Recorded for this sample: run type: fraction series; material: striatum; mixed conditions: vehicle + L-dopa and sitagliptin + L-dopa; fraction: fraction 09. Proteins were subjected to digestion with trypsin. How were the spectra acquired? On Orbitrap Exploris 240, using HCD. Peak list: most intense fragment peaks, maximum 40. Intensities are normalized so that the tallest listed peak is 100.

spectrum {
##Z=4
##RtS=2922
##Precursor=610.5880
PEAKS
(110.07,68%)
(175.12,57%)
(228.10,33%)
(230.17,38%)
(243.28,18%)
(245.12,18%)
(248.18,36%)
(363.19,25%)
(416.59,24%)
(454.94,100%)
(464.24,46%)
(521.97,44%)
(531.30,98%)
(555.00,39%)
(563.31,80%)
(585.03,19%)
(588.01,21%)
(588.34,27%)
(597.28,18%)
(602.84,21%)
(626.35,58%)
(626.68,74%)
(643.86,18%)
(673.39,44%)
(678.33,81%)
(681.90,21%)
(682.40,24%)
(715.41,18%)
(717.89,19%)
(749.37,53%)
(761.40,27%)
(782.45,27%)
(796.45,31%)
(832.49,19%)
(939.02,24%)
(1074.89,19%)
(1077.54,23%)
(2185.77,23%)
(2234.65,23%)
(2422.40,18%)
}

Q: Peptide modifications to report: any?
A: Yes. Modification(s): a TMT 6/10/11-plex tag on the N-terminus and a TMT 6/10/11-plex tag on K5.

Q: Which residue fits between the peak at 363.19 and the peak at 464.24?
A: The two peaks differ by 101.05; this matches threonine (T), residue mass 101.05.

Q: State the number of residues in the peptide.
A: The peptide is 17 residues long.

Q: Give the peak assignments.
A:
175.12  y1 +R
363.19  y3 +TS
464.24  y4 +T
563.31  y5 +V
678.33  y6 +D
749.37  y7 +A
1077.54  y10 +TQV
416.59  b6^3
681.90  b7^2 +D
454.94  b7^3
796.45  b9^2 +TQ
531.30  b9^3
588.01  b11^3 +VA
939.02  b12^2 +D
626.35  b12^3
245.12  y2-NH3
673.39  b7-NH3^2
715.41  int. LK(tmt)ED
230.17  cleaved tag
588.34  b11^3 M+1
626.68  b12^3 M+1
682.40  b7^2 M+1

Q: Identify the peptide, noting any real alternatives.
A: (tmt)-VYRLK(tmt)EDTQVADVTTSR (confidence 99%)